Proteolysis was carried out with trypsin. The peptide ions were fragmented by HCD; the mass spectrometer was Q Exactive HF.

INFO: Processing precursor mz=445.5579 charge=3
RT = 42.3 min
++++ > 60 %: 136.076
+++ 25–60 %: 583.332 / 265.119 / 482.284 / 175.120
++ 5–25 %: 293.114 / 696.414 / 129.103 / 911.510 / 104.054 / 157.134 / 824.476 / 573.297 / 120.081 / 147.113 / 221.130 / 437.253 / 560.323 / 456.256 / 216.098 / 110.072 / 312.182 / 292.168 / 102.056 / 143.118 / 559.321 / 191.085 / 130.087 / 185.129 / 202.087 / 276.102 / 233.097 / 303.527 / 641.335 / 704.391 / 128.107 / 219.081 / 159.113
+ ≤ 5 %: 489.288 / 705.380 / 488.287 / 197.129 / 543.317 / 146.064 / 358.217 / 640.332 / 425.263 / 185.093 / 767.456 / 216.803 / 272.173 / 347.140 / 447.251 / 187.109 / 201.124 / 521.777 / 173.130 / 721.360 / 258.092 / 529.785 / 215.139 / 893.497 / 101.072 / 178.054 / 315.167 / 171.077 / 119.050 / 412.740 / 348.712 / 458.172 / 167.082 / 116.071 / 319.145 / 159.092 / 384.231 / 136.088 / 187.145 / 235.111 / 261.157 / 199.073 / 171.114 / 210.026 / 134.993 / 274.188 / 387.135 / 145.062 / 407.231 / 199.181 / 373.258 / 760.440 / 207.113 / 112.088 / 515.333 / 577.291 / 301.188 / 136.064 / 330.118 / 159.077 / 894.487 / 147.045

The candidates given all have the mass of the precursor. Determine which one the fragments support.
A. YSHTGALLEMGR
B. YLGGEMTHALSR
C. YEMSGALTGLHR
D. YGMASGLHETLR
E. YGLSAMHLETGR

Select C (YEMSGALTGLHR). Matched b and y ions stand at 1 for A, 3 for B, 16 for C, 1 for D and 1 for E.

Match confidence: 0.99
Fragment assignments:
y1	175.120
y2	312.182
y3	425.263
y4	482.284
y5	583.332
y5++	292.168
y6	696.414
y6++	348.712
y7	767.456
y7++	384.231
y8	824.476
y8++	412.740
y9	911.510
y9++	456.256
y10++	521.777
b2	293.114
y9-H2O	893.497
y9-NH3	894.487
y9-H2O++	447.251
y11-H2O++	577.291
a2	265.119
int(GL-CO)	143.118
int(SG)	145.062
int(AL-CO)	157.134
int(TG)	159.077
int(GL)	171.114
int(AL)	185.129
int(LT-CO)	187.145
int(MS-CO)	191.085
int(LT-H2O)	197.129
int(LT)	215.139
int(SGA)	216.098
int(MS)	219.081
int(MSG-H2O)	258.092
int(MSG)	276.102
int(MSGA)	347.140
immonium E	102.056
immonium M	104.054
immonium H	110.072
immonium R-NH3	112.088
immonium Y	136.076